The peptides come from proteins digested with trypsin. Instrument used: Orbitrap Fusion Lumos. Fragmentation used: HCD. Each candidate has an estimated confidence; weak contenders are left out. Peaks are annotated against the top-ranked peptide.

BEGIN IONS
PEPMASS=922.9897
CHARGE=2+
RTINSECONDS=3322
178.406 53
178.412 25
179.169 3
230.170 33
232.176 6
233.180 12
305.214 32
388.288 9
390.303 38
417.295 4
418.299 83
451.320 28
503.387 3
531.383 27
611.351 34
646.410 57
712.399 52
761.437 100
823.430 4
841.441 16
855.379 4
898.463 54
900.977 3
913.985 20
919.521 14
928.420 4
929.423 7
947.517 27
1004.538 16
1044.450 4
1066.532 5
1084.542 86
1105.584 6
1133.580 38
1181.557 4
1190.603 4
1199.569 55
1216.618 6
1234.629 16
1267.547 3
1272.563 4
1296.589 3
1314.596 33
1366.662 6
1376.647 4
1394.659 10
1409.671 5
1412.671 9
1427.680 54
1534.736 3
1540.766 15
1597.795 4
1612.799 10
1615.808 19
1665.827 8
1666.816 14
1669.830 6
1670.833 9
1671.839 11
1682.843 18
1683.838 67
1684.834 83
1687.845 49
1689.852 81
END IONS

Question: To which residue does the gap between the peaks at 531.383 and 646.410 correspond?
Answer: Gap of 115.027 observed, consistent with residue mass 115.027 for aspartate (D).

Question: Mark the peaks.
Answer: cleaved tag (305.214), a1 (390.303), b1 (418.299), y1 (451.320), a2 (503.387), b2 (531.383), y2 (611.351), b3 (646.410), y3 (712.399), b4 (761.437), y4-18 (823.430), y4 (841.441), y5 (898.463), prec-18^2+ (913.985), a5 (919.521), b5 (947.517), b6 (1004.538), y6-18 (1066.532), y6 (1084.542), a7 (1105.584), b7 (1133.580), y7-18 (1181.557), y7 (1199.569), b8-18 (1216.618), b8 (1234.629), y8-18 (1296.589), y8 (1314.596), a9 (1366.662), b9-18 (1376.647), b9 (1394.659), y9-18 (1409.671), y9 (1427.680)

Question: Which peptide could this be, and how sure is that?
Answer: [+304.2071]-ILDDWGETC[+57.0215]K[+304.2071] 99%